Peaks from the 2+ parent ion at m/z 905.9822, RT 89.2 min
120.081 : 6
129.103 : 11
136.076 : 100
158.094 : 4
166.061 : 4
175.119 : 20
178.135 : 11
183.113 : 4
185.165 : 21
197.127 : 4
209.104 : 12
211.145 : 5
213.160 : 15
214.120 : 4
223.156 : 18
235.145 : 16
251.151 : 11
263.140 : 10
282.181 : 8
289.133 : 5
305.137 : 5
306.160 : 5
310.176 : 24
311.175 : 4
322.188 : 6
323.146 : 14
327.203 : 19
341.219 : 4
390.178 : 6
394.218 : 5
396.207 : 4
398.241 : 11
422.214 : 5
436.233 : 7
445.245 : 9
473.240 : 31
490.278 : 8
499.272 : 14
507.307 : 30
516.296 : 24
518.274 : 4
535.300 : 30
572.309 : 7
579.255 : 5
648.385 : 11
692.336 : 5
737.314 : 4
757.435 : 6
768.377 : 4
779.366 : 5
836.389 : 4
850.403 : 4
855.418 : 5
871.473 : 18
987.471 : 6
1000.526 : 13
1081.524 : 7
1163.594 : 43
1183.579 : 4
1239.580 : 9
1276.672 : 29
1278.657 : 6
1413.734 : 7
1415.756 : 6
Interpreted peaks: y(1) at 175.119; y(2) at 306.160; y(4) at 516.296; y(6) at 757.435; y(7) at 871.473; y(8) at 1000.526; y(9) at 1163.594; y(10) at 1276.672; y(11) at 1413.734; b(2) at 213.160; b(3) at 327.203; b(4) at 398.241; b(5) at 535.300; b(6) at 648.385; y(1)-NH3 at 158.094; y(2)-NH3 at 289.133; y(4)-NH3 at 499.272; b(3)-NH3 at 310.176; b(5)-NH3 at 518.274; b(11)-NH3 at 1278.657; a(2) at 185.165; a(5) at 507.307; int AH at 209.104; int LP at 211.145; int VN at 214.120; int HI-CO at 223.156; int HI at 251.151; int AHI at 322.188; int NAH at 323.146; int VNAH at 422.214; int NAHI at 436.233; imm Y at 136.076
Proposed sequence: IVNAHIYENQLPLMR (confident, 99%)
PTMs: none; Elemental formula: C81H131N23O22S; Bonds covered: 11 of 14; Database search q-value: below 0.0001; Neutral mass: 1809.950 Da; Order not shown by the fragments: I1-V2, Q10-L11, P12-L13

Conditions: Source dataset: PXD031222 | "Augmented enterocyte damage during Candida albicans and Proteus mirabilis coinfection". The study's record names Candida albicans and Proteus mirabilis HI4320. Experimental condition: strain: HI4320; medium: KBM cell culture medium; treatment: none (unconditioned medium); time: 5 h. Digested with trypsin. For these measurements the instrument was Q Exactive HF.